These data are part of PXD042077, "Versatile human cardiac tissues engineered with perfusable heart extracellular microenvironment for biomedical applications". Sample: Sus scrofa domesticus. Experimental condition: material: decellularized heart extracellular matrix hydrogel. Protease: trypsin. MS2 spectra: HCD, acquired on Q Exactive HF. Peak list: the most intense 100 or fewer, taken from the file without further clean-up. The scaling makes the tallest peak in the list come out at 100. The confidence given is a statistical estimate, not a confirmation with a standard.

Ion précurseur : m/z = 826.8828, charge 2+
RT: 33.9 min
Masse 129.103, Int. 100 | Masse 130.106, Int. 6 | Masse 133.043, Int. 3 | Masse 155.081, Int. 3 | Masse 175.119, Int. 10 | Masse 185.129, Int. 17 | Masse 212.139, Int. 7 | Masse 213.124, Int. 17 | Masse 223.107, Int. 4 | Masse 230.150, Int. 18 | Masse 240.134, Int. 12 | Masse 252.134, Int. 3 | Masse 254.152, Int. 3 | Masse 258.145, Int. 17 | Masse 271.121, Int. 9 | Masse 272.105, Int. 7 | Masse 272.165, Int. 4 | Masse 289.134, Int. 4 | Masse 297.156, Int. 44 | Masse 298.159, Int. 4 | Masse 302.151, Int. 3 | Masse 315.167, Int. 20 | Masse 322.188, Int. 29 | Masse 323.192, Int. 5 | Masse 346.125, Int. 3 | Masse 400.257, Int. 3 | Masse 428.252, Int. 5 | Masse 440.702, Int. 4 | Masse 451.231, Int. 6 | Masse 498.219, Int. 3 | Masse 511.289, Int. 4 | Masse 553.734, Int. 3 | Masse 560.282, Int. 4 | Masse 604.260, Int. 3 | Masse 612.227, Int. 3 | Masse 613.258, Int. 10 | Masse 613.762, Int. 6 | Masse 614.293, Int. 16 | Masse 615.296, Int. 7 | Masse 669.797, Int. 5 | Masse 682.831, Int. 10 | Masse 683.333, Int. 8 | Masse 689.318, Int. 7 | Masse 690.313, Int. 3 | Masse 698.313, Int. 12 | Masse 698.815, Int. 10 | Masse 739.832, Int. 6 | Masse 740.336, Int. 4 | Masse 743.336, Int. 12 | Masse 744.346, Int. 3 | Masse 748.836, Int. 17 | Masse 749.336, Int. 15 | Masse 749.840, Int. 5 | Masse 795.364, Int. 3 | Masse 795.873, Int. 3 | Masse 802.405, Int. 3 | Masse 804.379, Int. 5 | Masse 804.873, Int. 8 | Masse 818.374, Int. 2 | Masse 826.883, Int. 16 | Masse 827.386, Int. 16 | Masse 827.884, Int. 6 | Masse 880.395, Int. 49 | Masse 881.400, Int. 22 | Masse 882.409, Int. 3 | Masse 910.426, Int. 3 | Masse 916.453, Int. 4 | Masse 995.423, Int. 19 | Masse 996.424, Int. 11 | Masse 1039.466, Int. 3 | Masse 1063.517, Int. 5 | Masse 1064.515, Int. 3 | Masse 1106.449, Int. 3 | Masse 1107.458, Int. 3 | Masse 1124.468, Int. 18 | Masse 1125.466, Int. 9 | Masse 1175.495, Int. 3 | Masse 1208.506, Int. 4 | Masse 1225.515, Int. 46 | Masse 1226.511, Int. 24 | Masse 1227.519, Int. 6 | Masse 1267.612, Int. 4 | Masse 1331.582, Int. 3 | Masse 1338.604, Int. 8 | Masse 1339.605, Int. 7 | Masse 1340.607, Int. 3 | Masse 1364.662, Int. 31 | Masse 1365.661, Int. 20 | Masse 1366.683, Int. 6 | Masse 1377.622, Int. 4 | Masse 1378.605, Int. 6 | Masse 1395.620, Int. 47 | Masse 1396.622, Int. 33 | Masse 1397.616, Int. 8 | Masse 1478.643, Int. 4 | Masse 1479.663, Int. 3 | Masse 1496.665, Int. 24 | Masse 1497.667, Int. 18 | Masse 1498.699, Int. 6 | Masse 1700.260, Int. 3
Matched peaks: y1 at 175.119, y2 at 322.188, y3 at 451.231, y4 at 614.293, y5 at 743.336, y6 at 880.395, y6^2 at 440.702, y7 at 995.423, y7^2 at 498.219, y8 at 1124.468, y9 at 1225.515, y9^2 at 613.258, y10 at 1338.604, y10^2 at 669.797, y11 at 1395.620, y11^2 at 698.313, y12 at 1496.665, y12^2 at 748.836, b2 at 258.145, b3 at 315.167, b4 at 428.252, b8 at 910.426, b9 at 1039.466, b11 at 1331.582, b12 at 1478.643, b12^2 at 739.832, y8-H2O at 1106.449, y8-H2O^2 at 553.734, y9-H2O^2 at 604.260, y11-H2O at 1377.622, y11-NH3 at 1378.605, b2-H2O at 240.134, b3-H2O at 297.156, b5-H2O at 511.289, a1 at 129.103, a2 at 230.150, a4 at 400.257, precursor-NH3^2 at 818.374, precursor^2 at 826.883, int. TED at 346.125, a1+i at 130.106, b3-H2O+i at 298.159, y2+i at 323.192, y9^2+i at 613.762, y4+i at 615.296, y11^2+i at 698.815, b12^2+i at 740.336, y5+i at 744.346, y12^2+i at 749.336, y12^2+2i at 749.840, precursor^2+i at 827.386, precursor^2+2i at 827.884, y6+i at 881.400, y6+2i at 882.409, y7+i at 996.424, y8-H2O+i at 1107.458, y8+i at 1125.466, y9+i at 1226.511, y9+2i at 1227.519, y10+i at 1339.605, y10+2i at 1340.607, y11+i at 1396.622, y11+2i at 1397.616, y12+i at 1497.667
Best match: [Carbamidomethyl]-VTGLTEDHEYEFR
Probability correct: 80%
Could also be: other (20%)
Measured neutral mass: 1651.751 Da